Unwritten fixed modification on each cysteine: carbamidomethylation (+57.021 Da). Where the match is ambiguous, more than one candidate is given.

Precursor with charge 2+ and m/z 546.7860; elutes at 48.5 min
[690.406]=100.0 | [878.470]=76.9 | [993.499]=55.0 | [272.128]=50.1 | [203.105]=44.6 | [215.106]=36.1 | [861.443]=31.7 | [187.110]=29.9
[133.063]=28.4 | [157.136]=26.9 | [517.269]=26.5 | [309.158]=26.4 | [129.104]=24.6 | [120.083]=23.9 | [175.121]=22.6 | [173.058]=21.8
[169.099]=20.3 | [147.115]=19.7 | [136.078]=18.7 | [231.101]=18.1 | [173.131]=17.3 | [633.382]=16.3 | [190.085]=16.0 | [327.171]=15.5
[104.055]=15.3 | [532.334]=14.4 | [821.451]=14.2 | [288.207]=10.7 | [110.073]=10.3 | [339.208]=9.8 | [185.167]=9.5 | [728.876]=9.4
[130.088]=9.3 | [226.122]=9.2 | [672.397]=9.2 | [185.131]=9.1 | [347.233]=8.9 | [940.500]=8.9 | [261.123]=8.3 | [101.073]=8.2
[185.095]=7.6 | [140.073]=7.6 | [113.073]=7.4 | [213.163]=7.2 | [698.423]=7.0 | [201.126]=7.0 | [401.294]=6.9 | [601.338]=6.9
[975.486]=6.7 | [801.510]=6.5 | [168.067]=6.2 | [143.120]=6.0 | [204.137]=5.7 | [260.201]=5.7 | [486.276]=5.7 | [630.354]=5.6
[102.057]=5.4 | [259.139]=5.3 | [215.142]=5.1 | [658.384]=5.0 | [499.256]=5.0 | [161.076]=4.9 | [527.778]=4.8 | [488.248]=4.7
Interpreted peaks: 175.121 = y1; 288.207 = y2; 401.294 = y3; 532.334 = y4; 633.382 = y5; 690.406 = y6; 821.451 = y7; 878.470 = y8; 993.499 = y9; 215.106 = b2; 272.128 = b3; 672.397 = y6-18; 861.443 = y8-17; 975.486 = y9-18; 488.248 = y9-18^2; 187.110 = a2; 173.058 = int DG; 104.055 = imm M
Candidates, best first: {"VDGMGTMILR": "confident, 99%"}
Modified residues: none
Chemical formula: C45H81N13O14S2
Explained intensity: 48%
Backbone bonds with an ion: 9 of 9
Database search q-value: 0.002
Neutral mass: 1091.557 Da
Termini: one end was not made by the enzyme
Residues the ladder does not order: none

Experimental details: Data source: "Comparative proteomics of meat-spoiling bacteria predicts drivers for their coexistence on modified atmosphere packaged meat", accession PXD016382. Recorded for this sample: material: bacterial cells; medium: meat simulation medium; time: exponential growth phase. Cleaved with trypsin. The peptide ions were fragmented by HCD; the mass spectrometer was Q Exactive HF-X.